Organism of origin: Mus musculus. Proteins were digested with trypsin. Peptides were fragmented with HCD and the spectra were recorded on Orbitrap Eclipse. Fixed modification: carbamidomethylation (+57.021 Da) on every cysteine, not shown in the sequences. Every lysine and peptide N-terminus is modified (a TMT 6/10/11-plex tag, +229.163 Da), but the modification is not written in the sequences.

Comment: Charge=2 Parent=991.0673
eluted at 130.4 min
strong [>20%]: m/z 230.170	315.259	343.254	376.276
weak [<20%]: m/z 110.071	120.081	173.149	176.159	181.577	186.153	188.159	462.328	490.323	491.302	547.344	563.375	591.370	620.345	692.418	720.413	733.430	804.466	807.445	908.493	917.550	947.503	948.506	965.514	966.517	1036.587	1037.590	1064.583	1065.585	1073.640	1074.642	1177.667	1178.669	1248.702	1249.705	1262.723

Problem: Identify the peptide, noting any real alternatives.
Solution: LFTESTGVLALEDK (99%)

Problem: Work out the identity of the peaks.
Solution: 230.170: cleaved tag | 376.276: y1 | 343.254: b1 | 315.259: a1 | 490.323: b2 | 966.517: b7 iso1 | 720.413: b4 | 965.514: b7 | 1065.585: b8 iso1 | 491.302: y2 | 1064.583: b8 | 591.370: b3 | 1178.669: b9 iso1 | 804.466: y5 | 620.345: y3 | 807.445: b5 | 733.430: y4 | 917.550: y6 | 1037.590: a8 iso1 | 462.328: a2 | 1177.667: b9 | 1036.587: a8 | 692.418: a4 | 908.493: b6 | 120.081: imm(F) | 563.375: a3 | 1248.702: b10 | 1074.642: y8 iso1 | 948.506: b7-H2O iso1 | 1073.640: y8 | 947.503: b7-H2O

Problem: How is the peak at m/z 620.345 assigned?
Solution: It is y3 at m/z 620.345: the last 3 residues (EDK), charge 1+.

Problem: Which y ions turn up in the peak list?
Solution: y1, y2, y3, y4, y5, y6 and y8.